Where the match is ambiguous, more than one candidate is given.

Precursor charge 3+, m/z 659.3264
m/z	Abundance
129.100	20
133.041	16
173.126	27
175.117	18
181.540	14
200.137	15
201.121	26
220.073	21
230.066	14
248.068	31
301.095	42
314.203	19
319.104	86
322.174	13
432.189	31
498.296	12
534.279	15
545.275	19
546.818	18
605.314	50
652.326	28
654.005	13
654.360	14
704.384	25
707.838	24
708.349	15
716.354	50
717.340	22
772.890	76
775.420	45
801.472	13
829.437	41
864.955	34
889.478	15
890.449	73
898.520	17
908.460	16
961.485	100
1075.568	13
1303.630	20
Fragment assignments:
961.485: y9
319.104: b3
772.890: y14(2+)
890.449: y8
716.354: y13(2+)
605.314: y5
775.420: y7
301.095: b3-18
829.437: y15(2+)
864.955: y16(2+)
432.189: b4
248.068: b2
652.326: y12(2+)
704.384: y6
707.838: y13-17(2+)
220.073: a2
1303.630: y12
545.275: b5
175.117: y1
133.041: a1
908.460: y17(2+)
200.137: int(AK)
534.279: y4
Best match: C(cam)SALLQDNIADAVAC(cam)AKR
Certainty: secure, 99%
Chemical formula: C80H138N26O28S2 | Error: -2.1 ppm | Matched intensity: 75% | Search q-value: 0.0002 | Neutral mass: 1974.957 Da

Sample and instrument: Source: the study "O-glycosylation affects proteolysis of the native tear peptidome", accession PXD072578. The sample comes from Homo sapiens. Sample details: material: tear fluid; extract: endogenous peptides (10 kDa filtrate). No protease digestion was performed before the peptides were measured. Peptides were fragmented with HCD and the spectra were recorded on Orbitrap Eclipse.